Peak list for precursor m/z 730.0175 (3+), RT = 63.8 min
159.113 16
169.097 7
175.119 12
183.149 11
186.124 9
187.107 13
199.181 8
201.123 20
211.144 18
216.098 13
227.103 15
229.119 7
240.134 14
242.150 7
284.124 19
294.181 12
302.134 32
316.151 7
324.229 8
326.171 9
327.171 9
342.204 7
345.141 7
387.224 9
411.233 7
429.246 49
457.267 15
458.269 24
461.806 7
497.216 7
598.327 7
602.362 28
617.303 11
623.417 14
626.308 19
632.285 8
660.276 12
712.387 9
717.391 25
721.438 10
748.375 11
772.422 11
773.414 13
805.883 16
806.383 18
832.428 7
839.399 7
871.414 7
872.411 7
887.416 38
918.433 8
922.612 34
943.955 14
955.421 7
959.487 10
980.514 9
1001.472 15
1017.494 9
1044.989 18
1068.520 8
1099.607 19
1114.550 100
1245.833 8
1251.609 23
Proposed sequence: VSDLYDMIHPNADN[Deamidated]NLTVR
Reliability: good
Other possibilities: none
Mods: deamidation on N14
Formula: C93H146N26O33S
Share of listed intensity explained: 51%
Bond coverage: 12 of 18
Order not shown by the fragments: M7-I8, N11-D13, N15-V18
What each peak is: {"a2+": 159.11, "b2-H2O+": 169.10, "y1+": 175.12, "b2+": 187.11, "internal TV": 201.12, "internal DL": 229.12, "b3-H2O+": 284.12, "b3+": 302.13, "internal SDL": 316.15, "internal DMIH": 497.22, "y5+": 602.36, "y11-H2O++": 617.30, "y11++": 626.31, "y6+": 717.39, "y13++": 748.38, "y14++": 805.88, "y14++ M+1": 806.38, "y15++": 887.42, "y16++": 943.96, "y17++": 1001.47, "y9+": 1017.49, "y18++": 1044.99, "y10+": 1114.55, "y11+": 1251.61}

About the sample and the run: Sampled organism(s): Maribacter sp. MAR_2009_72. Recorded for this sample: strain: MAR_2009_72 (DSM 29384); material: cells; medium: HaHa_100V with 0.3 g/L casamino acids; treatment: galactose; dose: 2 g/L; time: harvest at OD600 0.25. Digestion: trypsin. Setup: Q Exactive HF, HCD.